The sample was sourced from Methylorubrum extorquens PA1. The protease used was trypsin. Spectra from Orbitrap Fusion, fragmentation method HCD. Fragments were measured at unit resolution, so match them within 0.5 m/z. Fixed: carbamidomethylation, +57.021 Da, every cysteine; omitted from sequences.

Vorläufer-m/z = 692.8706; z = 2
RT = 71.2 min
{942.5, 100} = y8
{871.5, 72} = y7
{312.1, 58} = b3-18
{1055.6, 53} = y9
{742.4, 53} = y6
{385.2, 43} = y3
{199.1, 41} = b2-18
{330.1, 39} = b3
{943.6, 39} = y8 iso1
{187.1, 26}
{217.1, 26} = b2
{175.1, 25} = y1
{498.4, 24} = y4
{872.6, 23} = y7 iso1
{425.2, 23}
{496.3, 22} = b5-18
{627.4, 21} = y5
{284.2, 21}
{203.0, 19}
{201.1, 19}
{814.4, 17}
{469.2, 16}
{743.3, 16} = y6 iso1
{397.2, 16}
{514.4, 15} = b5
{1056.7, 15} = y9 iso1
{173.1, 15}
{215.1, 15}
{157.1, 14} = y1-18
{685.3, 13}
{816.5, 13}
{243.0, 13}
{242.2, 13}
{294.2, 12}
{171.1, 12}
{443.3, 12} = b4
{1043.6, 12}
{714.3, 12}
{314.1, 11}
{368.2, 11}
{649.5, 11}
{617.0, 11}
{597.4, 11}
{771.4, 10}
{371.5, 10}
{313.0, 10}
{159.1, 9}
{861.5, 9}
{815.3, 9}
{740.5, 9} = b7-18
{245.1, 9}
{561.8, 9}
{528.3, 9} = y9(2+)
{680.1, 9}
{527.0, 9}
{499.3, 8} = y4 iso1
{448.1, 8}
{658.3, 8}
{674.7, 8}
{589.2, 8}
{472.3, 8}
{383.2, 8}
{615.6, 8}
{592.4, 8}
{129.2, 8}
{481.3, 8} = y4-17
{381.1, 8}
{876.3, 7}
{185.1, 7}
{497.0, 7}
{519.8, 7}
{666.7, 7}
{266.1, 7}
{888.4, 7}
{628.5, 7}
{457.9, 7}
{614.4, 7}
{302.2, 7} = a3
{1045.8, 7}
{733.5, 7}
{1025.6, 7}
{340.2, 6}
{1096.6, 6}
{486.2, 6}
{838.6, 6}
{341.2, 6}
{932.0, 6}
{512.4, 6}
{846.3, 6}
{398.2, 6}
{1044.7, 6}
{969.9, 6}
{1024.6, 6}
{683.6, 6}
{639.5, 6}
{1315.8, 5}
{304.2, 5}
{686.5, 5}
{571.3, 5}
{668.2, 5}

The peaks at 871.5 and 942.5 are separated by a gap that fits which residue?
The interval measures 71.0 and matches alanine (A), residue mass 71.0.

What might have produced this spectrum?
ESILAEDELPLR
Confidence in the match: confident

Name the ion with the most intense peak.
The ion y8 gives the peak at m/z 942.5; it corresponds to the last 8 residues (AEDELPLR), charge 1+.

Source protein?
Serine--tRNA ligase (serS, A9VY49), residues 242 to 253.

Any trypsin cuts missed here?
Zero missed sites.

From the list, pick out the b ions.
b2, b3, b4 and b5.